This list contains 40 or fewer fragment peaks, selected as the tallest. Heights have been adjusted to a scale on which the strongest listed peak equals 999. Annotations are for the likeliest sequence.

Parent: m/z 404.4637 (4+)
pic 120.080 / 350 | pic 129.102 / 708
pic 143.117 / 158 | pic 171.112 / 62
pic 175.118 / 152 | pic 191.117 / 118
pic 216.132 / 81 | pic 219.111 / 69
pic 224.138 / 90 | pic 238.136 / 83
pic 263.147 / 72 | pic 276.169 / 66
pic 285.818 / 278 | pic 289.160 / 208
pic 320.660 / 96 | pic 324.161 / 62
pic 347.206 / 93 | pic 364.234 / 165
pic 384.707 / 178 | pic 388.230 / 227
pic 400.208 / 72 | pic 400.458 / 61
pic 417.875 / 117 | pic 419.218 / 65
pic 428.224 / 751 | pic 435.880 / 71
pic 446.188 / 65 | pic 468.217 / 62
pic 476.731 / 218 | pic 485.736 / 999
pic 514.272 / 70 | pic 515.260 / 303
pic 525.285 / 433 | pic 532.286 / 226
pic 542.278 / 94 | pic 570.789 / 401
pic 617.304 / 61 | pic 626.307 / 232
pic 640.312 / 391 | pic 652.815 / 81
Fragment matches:
y1: 175.12
y2: 289.16
y3: 388.23
y4: 525.29
y4++: 263.15
y5: 640.31
y5++: 320.66
y6++: 384.71
y7++: 428.22
y7+++: 285.82
y8++: 485.74
y8+++: 324.16
y9++: 542.28
y10++: 570.79
b2: 276.17
b3: 347.21
b4++: 238.14
b5: 532.29
y7-H2O++: 419.22
y8-H2O++: 476.73
y11-NH3++: 626.31
b5-H2O: 514.27
b5-NH3: 515.26
parent-NH3++++: 400.21
int. GL-CO: 143.12
int. GL: 171.11
int. FA-CO: 191.12
int. SK: 216.13
int. FA: 219.11
int. DSKD: 446.19
int. SKDH: 468.22
imm. F: 120.08
parent-NH3++++ iso1: 400.46
Interpretation: KFAQGLDSKDHVNR, probability 99%
Mods: none; Formula: C69H111N23O22; Backbone bonds with an ion: 12 of 13; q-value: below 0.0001; Measured neutral mass: 1613.826 Da; Stretches of unproven order: K1-F2

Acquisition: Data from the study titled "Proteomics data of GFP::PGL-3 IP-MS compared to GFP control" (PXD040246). The sample derives from Caenorhabditis elegans. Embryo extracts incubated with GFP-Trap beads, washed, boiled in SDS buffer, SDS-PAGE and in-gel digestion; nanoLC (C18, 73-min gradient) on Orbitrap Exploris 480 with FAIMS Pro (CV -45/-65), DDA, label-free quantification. Conditions of this sample: material: embryos; treatment: heat stress (26 °C); extract: GFP-Trap immunoprecipitation. Digestion protease: trypsin. Which instrument and fragmentation? Orbitrap Exploris 480 and HCD.